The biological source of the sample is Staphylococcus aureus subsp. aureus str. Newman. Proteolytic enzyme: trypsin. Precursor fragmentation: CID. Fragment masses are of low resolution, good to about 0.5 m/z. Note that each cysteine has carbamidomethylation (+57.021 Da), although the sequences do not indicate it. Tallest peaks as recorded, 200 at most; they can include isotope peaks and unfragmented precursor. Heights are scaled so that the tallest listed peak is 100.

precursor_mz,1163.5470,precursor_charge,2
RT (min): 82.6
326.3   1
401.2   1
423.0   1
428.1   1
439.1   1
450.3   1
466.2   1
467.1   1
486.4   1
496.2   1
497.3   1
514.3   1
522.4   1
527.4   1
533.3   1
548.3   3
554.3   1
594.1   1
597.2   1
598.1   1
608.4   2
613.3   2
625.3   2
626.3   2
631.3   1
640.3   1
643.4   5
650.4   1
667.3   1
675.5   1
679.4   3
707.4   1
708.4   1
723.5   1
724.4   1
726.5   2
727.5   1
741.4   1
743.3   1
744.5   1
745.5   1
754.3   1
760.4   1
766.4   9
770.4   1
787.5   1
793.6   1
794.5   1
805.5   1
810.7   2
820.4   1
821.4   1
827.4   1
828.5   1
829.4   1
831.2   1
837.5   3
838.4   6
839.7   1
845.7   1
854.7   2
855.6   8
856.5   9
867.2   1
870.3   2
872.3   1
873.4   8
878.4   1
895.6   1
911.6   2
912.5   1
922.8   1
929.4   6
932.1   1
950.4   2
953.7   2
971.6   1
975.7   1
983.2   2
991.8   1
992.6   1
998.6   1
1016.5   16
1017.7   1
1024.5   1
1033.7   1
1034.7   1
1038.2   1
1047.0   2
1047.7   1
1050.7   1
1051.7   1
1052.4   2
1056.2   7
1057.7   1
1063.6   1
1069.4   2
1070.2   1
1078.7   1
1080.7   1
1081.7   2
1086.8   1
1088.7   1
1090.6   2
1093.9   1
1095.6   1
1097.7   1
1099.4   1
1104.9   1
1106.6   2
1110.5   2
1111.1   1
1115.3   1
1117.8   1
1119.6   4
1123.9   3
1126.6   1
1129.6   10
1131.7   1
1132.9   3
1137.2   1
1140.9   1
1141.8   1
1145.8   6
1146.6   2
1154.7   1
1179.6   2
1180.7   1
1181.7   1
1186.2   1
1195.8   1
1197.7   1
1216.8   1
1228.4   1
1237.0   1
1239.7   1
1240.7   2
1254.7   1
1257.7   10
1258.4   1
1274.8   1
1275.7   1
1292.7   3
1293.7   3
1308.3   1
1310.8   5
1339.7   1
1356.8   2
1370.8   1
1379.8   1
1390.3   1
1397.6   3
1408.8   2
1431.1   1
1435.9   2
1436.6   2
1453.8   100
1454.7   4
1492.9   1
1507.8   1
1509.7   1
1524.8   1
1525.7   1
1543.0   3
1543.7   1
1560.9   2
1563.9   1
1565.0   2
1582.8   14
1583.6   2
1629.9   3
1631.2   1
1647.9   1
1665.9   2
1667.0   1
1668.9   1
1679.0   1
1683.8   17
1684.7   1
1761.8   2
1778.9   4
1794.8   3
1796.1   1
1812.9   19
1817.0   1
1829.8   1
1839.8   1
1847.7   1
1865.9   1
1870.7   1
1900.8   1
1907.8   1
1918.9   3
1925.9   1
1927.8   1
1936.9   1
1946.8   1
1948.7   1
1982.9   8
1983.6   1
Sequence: NTQGIETEPVQLSYSMSAQDK
Confidence in the match: almost certain
Formula: C97H156N26O38S
Precursor mass error: -0.0 ppm
Bonds covered: 14 of 20
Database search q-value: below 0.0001
Protein's organism: Staphylococcus aureus
Interpreted peaks: y5 = 548.3, y6 = 679.4, y7 = 766.4, y8 = 929.4, y9 = 1016.5, y10 = 1129.6, y11 = 1257.7, y13 = 1453.8, y14 = 1582.8, y15 = 1683.8, y16 = 1812.9, y18 = 1982.9, y19 2+ = 1056.2, y20 2+ = 1106.6, b6 = 643.4, b8 = 873.4, b12 = 1310.8, b13 = 1397.6, b16 = 1778.9, y8-H2O = 911.6, y11-NH3 = 1240.7, y13-H2O = 1435.9, y18-H2O 2+ = 983.2, b6-H2O = 625.3, b8-H2O = 855.6, b8-NH3 = 856.5, b10-NH3 = 1052.4, b12-H2O = 1292.7, b12-NH3 = 1293.7, b15-H2O = 1629.9, b18-H2O = 1918.9, y8-H2O 13C = 912.5, y9 13C = 1017.7, y13 13C = 1454.7, y15 13C = 1684.7